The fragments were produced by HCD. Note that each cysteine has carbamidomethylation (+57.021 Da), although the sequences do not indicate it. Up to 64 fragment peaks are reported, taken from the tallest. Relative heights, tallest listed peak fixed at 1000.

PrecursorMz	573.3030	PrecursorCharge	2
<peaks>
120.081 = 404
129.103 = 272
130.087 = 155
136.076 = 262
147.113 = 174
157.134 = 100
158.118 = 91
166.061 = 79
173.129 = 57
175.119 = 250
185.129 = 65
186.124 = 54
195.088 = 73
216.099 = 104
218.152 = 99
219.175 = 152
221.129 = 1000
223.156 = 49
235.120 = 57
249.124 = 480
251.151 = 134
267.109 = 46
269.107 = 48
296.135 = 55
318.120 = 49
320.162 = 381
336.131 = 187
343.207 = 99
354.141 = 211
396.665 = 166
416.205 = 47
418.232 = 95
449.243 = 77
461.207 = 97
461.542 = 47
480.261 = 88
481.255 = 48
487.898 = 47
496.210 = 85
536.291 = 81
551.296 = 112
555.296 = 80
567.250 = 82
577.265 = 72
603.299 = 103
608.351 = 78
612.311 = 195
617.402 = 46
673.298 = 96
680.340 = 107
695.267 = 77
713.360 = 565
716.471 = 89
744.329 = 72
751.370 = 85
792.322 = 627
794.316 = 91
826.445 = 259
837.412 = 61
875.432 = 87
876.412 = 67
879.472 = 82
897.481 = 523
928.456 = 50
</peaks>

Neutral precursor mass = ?
It comes to 1144.591 Da, via (m/z − 1.00728) × 2.

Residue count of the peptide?
Number of residues: 11.

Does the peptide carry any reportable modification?
No modifications to list.

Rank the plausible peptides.
TFAITGHAEAK (confidence 0.99)

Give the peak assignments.
mz,ion
120.081,imm F
129.103,y1-H2O
130.087,y1-NH3
147.113,y1
157.134,internal AI-CO
185.129,internal AI
195.088,internal GH
218.152,y2
221.129,a2
249.124,b2
296.135,internal TGH
320.162,b3
418.232,y4
449.243,y9 2+
555.296,y5
612.311,y6
713.360,y7
826.445,y8
879.472,y9-H2O
897.481,y9
928.456,b9

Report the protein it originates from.
Transcription factor BTF3 homolog 4 (BTF3L4, Q96K17), residues 82 to 92.